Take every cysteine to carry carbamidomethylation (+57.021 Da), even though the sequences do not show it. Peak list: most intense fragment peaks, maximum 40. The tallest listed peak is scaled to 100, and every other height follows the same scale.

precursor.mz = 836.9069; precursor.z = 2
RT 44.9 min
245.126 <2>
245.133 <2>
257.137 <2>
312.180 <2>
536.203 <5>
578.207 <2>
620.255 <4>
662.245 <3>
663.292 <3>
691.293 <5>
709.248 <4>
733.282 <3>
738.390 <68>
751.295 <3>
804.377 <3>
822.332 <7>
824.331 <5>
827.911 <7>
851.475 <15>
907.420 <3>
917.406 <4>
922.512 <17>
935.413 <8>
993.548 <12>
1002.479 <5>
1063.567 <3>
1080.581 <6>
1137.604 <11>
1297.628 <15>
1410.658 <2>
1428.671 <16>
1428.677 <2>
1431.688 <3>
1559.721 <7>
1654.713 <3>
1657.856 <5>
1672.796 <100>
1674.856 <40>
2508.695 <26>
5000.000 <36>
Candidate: LMMCGSAALPESIHR (confidence 99%)
Mods: only the fixed ones | Molecular formula: C69H117N21O21S3 | Monoisotopic mass: 1671.7895 Da | Share of listed intensity explained: 66% | Backbone bonds with an ion: 10 of 14 | Observed mass: 1671.799 Da | Order not shown by the fragments: P10-I13, H14-R15
Marked peaks: b2 245.133, y2 312.180, b4 536.203, b6-H2O 662.245, b7-H2O 733.282, y6 738.390, b7 751.295, b8 822.332, y7 851.475, a9 907.420, b9-H2O 917.406, y8 922.512, b9 935.413, y9 993.548, y10 1080.581, y11 1137.604, y12 1297.628, y13-H2O 1410.658, y13 1428.671, y14 1559.721, prec 1672.796

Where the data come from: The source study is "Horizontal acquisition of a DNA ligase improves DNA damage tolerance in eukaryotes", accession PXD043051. Species: Adineta vaga. The digestion used trypsin. Analysis was carried out on timsTOF Pro.